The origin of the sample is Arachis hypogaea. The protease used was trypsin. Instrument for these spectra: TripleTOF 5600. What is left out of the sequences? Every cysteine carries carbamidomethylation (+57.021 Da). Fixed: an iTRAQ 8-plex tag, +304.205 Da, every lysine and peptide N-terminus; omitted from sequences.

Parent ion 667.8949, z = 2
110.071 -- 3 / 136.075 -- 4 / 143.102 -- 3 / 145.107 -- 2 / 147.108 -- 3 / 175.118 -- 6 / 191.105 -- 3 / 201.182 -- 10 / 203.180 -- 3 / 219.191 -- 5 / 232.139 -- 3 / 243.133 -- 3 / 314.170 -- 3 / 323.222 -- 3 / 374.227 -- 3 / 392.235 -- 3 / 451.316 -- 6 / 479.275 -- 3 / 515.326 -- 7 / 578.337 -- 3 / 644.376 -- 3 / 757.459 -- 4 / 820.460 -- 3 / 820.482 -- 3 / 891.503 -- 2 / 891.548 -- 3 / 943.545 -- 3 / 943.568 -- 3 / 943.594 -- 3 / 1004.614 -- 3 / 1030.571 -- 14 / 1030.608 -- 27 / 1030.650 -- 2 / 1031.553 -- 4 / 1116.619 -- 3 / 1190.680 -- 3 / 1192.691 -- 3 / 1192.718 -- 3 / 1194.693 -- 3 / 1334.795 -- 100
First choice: SSVLEALVGR
Probability correct: 0.90
Modifications: only the fixed ones
Molecular formula: C51[13C]7H103N16[15N]O18
Precursor error: -9.0 ppm
Backbone bonds with an ion: 8 of 9
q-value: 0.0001
Measured neutral mass: 1333.775 Da
Order not shown by the fragments: L7-V8
Peak labels:
175.12	y1
232.14	y2
314.17	y6-NH3 2+
392.24	b1
479.28	b2
515.33	y5
578.34	b3
644.38	y6
757.46	y7
820.48	b5
891.50	b6
943.57	y9
1334.80	precursor